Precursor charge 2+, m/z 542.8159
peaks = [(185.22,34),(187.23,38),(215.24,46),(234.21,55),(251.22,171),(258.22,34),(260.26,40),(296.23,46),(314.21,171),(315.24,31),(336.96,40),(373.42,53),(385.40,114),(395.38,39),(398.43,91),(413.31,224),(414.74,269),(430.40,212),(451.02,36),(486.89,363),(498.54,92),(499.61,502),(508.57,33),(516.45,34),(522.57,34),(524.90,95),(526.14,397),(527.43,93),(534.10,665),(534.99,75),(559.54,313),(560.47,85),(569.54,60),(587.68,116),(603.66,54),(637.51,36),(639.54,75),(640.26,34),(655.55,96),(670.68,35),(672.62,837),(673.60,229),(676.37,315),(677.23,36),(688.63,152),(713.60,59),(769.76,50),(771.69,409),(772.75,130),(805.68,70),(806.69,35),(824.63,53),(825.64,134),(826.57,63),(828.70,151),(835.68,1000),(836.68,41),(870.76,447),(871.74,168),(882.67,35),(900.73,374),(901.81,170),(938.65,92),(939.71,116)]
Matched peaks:
- 260.26: y2
- 373.42: y3
- 430.40: y4
- 559.54: y5
- 672.62: y6
- 336.96: y6 2+
- 771.69: y7
- 900.73: y8
- 451.02: y8 2+
- 499.61: y9 2+
- 185.22: b2
- 314.21: b3
- 413.31: b4
- 825.64: b8
- 938.65: b9
- 882.67: y8-H2O
- 296.23: b3-H2O
- 395.38: b4-H2O
- 508.57: b5-H2O
- 637.51: b6-H2O
- 385.40: a4
- 655.55: b6 or y6-NH3
- 534.10: precursor-H2O 2+
- 560.47: y5 M+1
- 673.60: y6 M+1
- 772.75: y7 M+1
- 826.57: b8 M+1
- 901.81: y8 M+1
Possible sequences:
1. SPEVLEGLLK - high
PTMs: none
Molecular formula: C49H85N11O16
Mass error: -0.3 ppm
Intensity explained: 51%
Measured neutral mass: 1083.617 Da
Order not fixed by the main ion series: none

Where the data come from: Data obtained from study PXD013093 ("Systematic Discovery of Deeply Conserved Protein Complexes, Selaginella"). The sample was obtained from Selaginella moellendorffii. The sample was digested using trypsin. Data acquired on Orbitrap Fusion Lumos. Fragment masses are of low resolution, good to about 0.5 m/z.